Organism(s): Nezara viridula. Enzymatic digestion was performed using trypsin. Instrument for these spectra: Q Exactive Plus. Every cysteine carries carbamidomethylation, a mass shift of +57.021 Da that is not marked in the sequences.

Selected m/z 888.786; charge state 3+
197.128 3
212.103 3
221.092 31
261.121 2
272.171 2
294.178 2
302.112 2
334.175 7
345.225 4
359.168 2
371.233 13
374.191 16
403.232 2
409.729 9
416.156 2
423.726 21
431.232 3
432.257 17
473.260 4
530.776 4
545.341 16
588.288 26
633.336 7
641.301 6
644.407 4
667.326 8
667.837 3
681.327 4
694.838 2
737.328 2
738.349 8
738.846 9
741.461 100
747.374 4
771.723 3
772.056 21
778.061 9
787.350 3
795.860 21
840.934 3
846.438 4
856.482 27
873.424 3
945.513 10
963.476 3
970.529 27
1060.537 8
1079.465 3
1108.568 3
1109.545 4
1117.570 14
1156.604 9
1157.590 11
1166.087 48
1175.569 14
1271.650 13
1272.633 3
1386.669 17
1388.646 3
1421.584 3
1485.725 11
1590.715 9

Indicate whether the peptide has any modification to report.
No, there is none to report.

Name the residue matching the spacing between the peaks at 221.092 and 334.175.
The distance between the peaks is 113.083, which fits the residue mass of leucine or isoleucine (L/I), 113.084.

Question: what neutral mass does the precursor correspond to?
2663.336 Da; that is (m/z − 1.00728) times 3.

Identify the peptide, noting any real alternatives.
YGLPPVTTHNVVDDWNDPVLSAVR (0.99)

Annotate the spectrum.
  741.461 y(7)
  1166.087 y(21)^2+
  221.092 b(2)
  856.482 y(8)
  970.529 y(9)
  432.257 y(4)
  1386.669 y(12)
  545.341 y(5)
  1117.570 y(20)^2+
  371.233 y(7)^2+
  1271.650 y(11)
  1157.590 y(21)-NH3^2+
  1485.725 y(13)
  1156.604 y(10)
  1060.537 y(19)-NH3^2+
  633.336 internal-PPVTTH
  334.175 b(3)
  644.407 y(6)
  345.225 y(3)
  840.934 y(15)-H2O^2+
  197.128 internal-PV
  431.232 b(4)
  1108.568 y(20)-H2O^2+
  403.232 a(4)
  416.156 internal-DWN
  302.112 internal-DW
  294.178 internal-PPV